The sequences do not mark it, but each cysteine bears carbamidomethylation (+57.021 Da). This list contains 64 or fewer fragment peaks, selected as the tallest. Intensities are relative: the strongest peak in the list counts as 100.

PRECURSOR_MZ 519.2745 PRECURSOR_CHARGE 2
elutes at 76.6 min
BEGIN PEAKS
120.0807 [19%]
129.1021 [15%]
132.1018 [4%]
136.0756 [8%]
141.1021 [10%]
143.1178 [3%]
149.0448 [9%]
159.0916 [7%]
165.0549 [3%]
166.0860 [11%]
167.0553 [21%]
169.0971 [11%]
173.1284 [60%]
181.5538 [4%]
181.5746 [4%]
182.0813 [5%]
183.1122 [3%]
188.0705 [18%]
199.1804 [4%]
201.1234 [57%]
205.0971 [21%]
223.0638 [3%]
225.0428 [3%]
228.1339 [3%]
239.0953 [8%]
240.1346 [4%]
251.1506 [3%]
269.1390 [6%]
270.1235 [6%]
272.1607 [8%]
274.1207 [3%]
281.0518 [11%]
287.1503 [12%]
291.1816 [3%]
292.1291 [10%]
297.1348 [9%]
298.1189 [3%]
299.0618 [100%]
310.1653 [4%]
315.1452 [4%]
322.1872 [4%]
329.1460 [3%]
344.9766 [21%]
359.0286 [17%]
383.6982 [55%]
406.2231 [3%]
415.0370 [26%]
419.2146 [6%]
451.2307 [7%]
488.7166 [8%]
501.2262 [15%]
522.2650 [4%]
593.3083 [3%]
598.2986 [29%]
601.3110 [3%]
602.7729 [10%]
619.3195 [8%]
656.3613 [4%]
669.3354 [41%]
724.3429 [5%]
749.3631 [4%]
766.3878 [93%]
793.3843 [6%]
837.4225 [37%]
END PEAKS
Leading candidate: SLAPAFERF (0.99)
Elemental formula: C49H72N12O13 | Monoisotopic mass: 1036.5342 Da | Error: +0.3 ppm | Bond coverage: 7 of 8 | Protein: D-glutamate cyclase, mitochondrial (DGLUCY, Q7Z3D6) | Residues whose order the peaks leave open: S1-L2
Peak assignments: imm F = 120.0807; int AP-28 = 141.1021; y1 = 166.0860; int AP = 169.0971; a2 = 173.1284; b2-18 = 183.1122; b2 = 201.1234; int APA = 240.1346; b3 = 272.1607; y2 = 322.1872; y6^2+ = 383.6982; y7^2+ = 419.2146; y3 = 451.2307; y4 = 598.2986; int PAFER = 601.3110; y5 = 669.3354; y6-17 = 749.3631; y6 = 766.3878; y7 = 837.4225

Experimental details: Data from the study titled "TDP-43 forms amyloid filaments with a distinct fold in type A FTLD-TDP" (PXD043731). Sampled organism(s): Homo sapiens. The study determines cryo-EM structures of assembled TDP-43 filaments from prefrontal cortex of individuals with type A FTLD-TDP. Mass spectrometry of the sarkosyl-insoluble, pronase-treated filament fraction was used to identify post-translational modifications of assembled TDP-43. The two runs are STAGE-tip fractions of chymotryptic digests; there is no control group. The proteins had been digested by chymotrypsin. Fragment spectra were generated by HCD and measured on Orbitrap Eclipse.